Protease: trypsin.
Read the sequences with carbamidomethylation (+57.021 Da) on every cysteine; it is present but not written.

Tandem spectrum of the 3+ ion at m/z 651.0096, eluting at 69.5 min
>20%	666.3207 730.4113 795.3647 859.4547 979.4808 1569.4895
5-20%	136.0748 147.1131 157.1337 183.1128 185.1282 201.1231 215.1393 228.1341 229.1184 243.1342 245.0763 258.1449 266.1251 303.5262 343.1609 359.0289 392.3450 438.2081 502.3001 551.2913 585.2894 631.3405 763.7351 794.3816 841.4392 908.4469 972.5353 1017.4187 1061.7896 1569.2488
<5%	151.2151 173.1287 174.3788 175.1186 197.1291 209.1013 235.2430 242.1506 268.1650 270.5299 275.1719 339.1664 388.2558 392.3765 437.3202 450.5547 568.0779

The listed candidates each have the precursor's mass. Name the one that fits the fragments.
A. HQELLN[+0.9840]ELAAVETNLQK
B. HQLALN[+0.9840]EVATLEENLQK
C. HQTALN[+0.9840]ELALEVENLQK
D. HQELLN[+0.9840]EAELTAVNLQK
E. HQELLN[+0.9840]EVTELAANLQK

The answer is HQTALN[+0.9840]ELALEVENLQK, option C.

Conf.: 99%
Ions assigned: 795.3647 is b7, 979.4808 is b9, 859.4547 is y7, 730.4113 is y6, 666.3207 is b6, 631.3405 is y5, 147.1131 is y1, 157.1337 is internal AL-CO, 243.1342 is internal EL, 972.5353 is y8, 266.1251 is b2, 908.4469 is b8, 502.3001 is y4, 185.1282 is internal AL, 841.4392 is y7-H2O, 215.1393 is internal EL-CO, 551.2913 is b5, 258.1449 is y2-NH3, 229.1184 is internal LN[+0.9840], 245.0763 is internal N[+0.9840]E, 201.1231 is internal LN[+0.9840]-CO, 228.1341 is internal NL, 343.1609 is internal VEN, 438.2081 is b4, 388.2558 is y3, 242.1506 is internal LQ, 275.1719 is y2